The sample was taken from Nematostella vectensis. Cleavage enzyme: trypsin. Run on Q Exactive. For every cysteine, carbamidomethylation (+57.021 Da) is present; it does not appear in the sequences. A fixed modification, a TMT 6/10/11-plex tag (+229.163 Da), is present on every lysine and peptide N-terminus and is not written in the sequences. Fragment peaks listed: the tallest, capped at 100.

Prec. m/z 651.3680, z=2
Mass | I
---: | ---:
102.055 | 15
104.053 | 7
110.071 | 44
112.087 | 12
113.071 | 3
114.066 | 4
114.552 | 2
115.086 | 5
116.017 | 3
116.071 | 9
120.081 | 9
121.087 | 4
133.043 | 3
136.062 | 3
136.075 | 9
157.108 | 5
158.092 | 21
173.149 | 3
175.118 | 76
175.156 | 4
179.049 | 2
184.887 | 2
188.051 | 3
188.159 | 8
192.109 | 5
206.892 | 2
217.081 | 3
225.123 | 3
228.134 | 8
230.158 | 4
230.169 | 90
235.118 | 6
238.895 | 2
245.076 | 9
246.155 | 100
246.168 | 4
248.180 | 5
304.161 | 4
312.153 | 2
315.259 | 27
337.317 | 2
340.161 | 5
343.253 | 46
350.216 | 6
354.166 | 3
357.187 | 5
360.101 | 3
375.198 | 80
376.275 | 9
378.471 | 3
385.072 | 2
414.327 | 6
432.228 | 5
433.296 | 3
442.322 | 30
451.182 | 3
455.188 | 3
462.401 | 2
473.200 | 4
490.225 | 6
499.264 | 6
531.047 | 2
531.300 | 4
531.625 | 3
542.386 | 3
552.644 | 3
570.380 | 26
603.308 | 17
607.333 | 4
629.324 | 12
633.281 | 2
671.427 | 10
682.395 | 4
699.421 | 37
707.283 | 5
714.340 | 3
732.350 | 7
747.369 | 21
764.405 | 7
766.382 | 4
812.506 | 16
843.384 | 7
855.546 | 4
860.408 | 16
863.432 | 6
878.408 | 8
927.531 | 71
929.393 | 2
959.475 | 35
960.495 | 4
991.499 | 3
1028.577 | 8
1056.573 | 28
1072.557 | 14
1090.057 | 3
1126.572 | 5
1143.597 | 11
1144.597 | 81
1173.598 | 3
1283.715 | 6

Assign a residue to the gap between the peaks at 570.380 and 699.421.
A residue mass of 129.043, that of glutamate (E), matches the observed gap of 129.041.

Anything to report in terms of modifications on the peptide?
No, none to report.

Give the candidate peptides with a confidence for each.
{"LVQELDEAR": "high, 99%"}

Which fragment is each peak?
102.055 E immonium; 112.087 R-NH3 immonium; 157.108 y1-H2O+; 158.092 y1-NH3+; 175.118 y1+; 217.081 int. DE-CO; 228.134 int. VQ; 230.169 tag ion; 245.076 int. DE; 246.155 y2+; 315.259 a1+; 343.253 b1+; 357.187 y3-H2O+; 375.198 y3+; 414.327 a2+; 442.322 b2+; 473.200 y4-NH3+; 490.225 y4+; 542.386 a3+; 570.380 b3+; 603.308 y5+; 671.427 a4+; 682.395 b4-NH3+; 699.421 b4+; 714.340 y6-H2O+; 732.350 y6+; 812.506 b5+; 843.384 y7-NH3+; 860.408 y7+; 927.531 b6+; 959.475 y8+; 1028.577 a7+; 1056.573 b7+